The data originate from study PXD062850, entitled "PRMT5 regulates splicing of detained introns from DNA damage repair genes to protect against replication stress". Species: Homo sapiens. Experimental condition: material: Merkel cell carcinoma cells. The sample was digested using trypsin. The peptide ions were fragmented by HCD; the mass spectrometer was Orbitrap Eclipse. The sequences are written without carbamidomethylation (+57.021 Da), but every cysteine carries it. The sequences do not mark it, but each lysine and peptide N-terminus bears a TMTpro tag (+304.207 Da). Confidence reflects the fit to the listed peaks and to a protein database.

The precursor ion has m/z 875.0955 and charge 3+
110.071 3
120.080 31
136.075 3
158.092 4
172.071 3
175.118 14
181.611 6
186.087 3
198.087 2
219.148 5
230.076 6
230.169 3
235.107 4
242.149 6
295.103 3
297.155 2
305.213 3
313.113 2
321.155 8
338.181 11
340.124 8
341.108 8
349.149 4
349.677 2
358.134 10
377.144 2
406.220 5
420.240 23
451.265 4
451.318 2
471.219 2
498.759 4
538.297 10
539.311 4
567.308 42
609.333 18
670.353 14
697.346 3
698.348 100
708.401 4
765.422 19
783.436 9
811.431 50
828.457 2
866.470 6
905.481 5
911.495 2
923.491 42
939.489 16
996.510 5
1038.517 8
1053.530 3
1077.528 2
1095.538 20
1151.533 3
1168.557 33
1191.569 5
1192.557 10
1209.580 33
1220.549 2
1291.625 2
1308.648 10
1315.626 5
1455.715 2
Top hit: DFMIQGGDFVNGDGTGVASIYR
Confidence: 0.99
Mods: only the fixed ones
Molecular formula: C109[13C]7H176N28[15N]2O37S
Calculated monoisotopic mass: 2622.2709 Da
Precursor error: -2.4 ppm
Share of listed intensity explained: 89%
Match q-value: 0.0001
Precursor neutral mass: 2622.265 Da
Peak annotations: 120.080 is Imm-F | 136.075 is Imm-Y | 158.092 is y1-NH3 | 172.071 is internal NG | 175.118 is y1 | 186.087 is internal QG | 230.076 is internal GGD | 242.149 is internal IQ | 305.213 is intact tag | 321.155 is y2-NH3 | 338.181 is y2 | 358.134 is internal QGGD | 377.144 is internal GGDF | 420.240 is b1 | 451.265 is y3 | 538.297 is y4 | 539.311 is a2 | 567.308 is b2 | 609.333 is y5 | 670.353 is a3 | 698.348 is b3 | 708.401 is y6 | 765.422 is y7 | 783.436 is a4 | 811.431 is b4 | 866.470 is y8 | 905.481 is y9-H2O | 911.495 is a5 | 923.491 is y9 | 939.489 is b5 | 996.510 is b6 | 1038.517 is y10 | 1053.530 is b7 | 1077.528 is y11-H2O | 1095.538 is y11 | 1151.533 is b8-NH3 | 1168.557 is b8 | 1191.569 is y12-H2O | 1192.557 is y12-NH3 | 1209.580 is y12 | 1291.625 is y13-NH3 | 1308.648 is y13 | 1315.626 is b9 | 1455.715 is y14